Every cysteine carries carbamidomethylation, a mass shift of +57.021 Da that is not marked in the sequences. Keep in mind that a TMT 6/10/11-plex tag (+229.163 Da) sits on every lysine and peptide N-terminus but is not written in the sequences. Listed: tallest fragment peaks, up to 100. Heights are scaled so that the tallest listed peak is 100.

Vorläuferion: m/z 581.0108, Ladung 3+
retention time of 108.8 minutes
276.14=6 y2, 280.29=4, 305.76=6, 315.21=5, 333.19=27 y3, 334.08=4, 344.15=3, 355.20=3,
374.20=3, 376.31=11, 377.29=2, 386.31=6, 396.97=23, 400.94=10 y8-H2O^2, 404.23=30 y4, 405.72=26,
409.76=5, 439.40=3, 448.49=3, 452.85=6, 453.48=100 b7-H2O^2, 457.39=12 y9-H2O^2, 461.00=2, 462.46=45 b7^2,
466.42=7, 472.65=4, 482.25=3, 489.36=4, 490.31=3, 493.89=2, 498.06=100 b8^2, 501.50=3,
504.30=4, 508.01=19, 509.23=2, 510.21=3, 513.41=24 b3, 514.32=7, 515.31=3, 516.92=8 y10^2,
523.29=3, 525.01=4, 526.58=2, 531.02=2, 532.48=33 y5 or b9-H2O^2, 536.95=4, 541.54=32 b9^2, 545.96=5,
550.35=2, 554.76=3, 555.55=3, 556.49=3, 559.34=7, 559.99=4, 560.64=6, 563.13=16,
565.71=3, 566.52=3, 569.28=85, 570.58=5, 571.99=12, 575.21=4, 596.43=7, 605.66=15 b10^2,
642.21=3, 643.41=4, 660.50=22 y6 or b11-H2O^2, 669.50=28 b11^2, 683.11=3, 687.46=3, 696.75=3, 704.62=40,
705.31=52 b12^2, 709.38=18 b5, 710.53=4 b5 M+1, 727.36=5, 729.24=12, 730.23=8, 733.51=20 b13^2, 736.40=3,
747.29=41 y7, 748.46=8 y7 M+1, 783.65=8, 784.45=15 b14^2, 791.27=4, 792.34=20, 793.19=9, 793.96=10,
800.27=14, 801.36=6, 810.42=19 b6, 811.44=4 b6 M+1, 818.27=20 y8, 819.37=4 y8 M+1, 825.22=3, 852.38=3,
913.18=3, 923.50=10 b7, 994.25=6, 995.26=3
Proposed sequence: LAVPVTLASQQAGTR
Est. probability: 99%
Modifications: only the fixed ones; Matched intensity: 57%; Source protein: AT-rich interactive domain-containing protein 3B (ARID3B, Q8IVW6); Residues: 403-417; Taxon: Homo sapiens; Stretches of unproven order: L1-V3, P4-V5

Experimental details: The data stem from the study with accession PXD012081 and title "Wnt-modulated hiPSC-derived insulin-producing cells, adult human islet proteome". In terms of species, the sample is from Homo sapiens. Protease used: trypsin. The fragmentation method was CID, and the measurements were made on Orbitrap Fusion. Fragment m/z values are accurate only to about 0.5.